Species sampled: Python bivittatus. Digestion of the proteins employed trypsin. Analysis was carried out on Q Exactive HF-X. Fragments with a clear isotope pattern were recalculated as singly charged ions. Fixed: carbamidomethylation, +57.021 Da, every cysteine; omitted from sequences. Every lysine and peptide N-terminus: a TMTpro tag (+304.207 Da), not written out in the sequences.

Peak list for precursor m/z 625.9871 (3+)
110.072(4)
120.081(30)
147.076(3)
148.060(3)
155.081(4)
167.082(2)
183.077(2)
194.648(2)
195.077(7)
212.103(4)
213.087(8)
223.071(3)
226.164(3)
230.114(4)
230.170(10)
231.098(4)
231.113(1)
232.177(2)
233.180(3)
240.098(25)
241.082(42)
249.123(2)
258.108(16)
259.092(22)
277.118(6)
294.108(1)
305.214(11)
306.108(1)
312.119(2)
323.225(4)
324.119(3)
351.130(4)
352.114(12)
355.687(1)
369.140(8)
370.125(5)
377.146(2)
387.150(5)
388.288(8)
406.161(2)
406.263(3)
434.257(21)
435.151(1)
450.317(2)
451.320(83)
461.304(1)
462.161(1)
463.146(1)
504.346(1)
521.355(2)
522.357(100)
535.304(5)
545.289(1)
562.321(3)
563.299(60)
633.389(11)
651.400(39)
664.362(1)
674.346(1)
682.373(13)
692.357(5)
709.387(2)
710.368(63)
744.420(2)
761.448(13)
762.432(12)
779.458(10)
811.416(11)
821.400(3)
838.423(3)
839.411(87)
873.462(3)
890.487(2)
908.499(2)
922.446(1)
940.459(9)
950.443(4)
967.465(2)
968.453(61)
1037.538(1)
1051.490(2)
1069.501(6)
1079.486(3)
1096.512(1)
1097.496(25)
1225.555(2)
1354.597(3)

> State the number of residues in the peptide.
The peptide has 10 residues.

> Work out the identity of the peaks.
y2 (522.357), b4 (839.411), y1 (451.320), b3 (710.368), b5 (968.453), b2 (563.299), internal EE-H2O (241.082), y3 (651.400), imm(F) (120.081), b6 (1097.496), internal EQ-H2O (240.098), internal EE (259.092), b1 (434.257), internal EQ (258.108), y4-H2O (761.448), a3 (682.373), y4-NH3 (762.432), cleaved tag (305.214), a4 (811.416), y3-H2O (633.389), y4 (779.458), a5 (940.459), internal EEQ-H2O (369.140), internal Q(deam)F (277.118), a6 (1069.501), a2 (535.304), internal EEQ (387.150), b3-H2O (692.357), b5-H2O (950.443), internal EE-CO (231.098), internal EQ-CO (230.114), b4-H2O (821.400), b8 (1354.597), a1 (406.263), b6-H2O (1079.486), y1(2+) (226.164), y5 (908.499), b7 (1225.555), internal Q(deam)FE (406.161), internal Q(deam)F-CO (249.123), y5-H2O (890.487), b2-H2O (545.289), y2-H2O (504.346), y6 (1037.538)

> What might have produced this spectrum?
  EQ(deam)FEEEQEAK (0.99)

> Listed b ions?
b1, b2, b3, b4, b5, b6, b7 and b8.

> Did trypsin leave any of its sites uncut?
No site was missed.